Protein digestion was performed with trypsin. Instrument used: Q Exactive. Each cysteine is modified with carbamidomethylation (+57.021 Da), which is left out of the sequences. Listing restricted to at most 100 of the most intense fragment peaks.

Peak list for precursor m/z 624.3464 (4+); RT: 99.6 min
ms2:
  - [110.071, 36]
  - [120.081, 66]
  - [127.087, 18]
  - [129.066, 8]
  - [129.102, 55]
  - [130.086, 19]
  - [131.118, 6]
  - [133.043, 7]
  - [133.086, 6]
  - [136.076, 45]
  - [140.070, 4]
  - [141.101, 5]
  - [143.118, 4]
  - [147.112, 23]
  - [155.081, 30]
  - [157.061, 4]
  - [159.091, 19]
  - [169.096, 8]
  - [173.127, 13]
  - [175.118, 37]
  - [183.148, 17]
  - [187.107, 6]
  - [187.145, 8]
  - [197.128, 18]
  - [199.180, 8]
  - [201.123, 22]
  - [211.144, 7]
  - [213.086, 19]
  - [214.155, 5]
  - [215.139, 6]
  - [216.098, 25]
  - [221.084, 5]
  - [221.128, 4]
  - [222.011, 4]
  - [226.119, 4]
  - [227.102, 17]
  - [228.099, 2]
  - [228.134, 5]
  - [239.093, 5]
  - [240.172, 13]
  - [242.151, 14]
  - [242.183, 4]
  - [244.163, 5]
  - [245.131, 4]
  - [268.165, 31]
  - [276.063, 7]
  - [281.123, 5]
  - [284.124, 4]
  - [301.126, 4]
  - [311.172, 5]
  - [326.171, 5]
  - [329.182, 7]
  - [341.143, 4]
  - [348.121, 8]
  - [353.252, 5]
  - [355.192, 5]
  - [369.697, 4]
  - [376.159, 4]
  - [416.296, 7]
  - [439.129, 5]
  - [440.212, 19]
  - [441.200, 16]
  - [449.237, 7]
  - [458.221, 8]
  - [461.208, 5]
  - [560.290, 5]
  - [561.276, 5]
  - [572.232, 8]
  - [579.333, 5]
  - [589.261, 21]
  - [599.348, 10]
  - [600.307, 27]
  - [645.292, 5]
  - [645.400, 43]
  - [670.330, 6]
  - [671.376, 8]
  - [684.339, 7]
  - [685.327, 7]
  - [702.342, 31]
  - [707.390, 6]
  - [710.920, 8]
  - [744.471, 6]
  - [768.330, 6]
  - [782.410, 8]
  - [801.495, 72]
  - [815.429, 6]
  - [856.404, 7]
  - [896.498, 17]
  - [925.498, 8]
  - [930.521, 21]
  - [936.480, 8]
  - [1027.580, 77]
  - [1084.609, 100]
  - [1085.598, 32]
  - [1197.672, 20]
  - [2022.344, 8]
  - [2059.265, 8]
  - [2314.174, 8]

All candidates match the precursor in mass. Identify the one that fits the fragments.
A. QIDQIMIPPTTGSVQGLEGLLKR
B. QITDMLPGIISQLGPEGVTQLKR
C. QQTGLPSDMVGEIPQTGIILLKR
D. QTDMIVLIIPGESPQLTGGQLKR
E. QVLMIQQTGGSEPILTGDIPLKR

B, peptide QITDMLPGIISQLGPEGVTQLKR. The b and y ions that match come to 3 for A, 14 for B, 2 for C, 4 for D and 3 for E.

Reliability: 99%
Fragment ions: 175.12 y_1 | 214.16 a_2 | 242.15 b_2 | 268.17 int LPG | 284.12 int GPE | 311.17 int ISQ-H2O | 326.17 b_3-NH3 | 329.18 int ISQ | 341.14 int GPEG | 348.12 int TDM | 416.30 y_3 | 440.21 b_4-H2O | 441.20 b_4-NH3 | 458.22 b_4 | 461.21 int ITDM | 572.23 b_5-NH3 | 589.26 b_5 | 599.35 y_11^2 | 645.40 y_5 | 684.34 b_6-H2O | 685.33 b_6-NH3 | 702.34 b_6 | 744.47 y_6 | 801.50 y_7 | 856.40 b_8 | 930.52 y_8 | 1027.58 y_9 | 1084.61 y_10 | 1197.67 y_11